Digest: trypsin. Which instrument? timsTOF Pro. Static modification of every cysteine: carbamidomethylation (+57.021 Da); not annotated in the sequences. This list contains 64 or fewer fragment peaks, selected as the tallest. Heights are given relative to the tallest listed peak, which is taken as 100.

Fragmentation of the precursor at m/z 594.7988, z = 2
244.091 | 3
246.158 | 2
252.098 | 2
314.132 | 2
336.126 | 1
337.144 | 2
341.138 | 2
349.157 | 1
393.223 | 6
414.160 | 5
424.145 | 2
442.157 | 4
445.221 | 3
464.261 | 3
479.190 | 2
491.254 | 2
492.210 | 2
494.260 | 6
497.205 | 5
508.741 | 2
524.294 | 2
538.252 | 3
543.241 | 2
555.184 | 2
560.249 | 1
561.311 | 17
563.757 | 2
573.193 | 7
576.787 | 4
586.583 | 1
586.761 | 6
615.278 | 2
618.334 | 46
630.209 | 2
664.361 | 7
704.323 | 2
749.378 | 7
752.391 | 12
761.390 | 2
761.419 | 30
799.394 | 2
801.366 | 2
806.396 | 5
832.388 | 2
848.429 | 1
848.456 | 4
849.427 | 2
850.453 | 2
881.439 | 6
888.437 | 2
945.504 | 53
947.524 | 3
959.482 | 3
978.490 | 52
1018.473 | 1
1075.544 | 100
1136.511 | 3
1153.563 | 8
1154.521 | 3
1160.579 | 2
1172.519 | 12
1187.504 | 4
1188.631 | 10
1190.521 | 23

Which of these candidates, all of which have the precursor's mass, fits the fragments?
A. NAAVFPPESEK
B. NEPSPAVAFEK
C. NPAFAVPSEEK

B, i.e. NEPSPAVAFEK.

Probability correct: 99%
Peak identities:
m/z 244.091: b2
m/z 494.260: y4
m/z 664.361: y6
m/z 761.419: y7
m/z 848.456: y8
m/z 945.504: y9
Likely co-fragmented peptide: LPPESFTAAGAK [z=2] - y8 752.391, y9 881.439, y10 978.490, y11 1075.544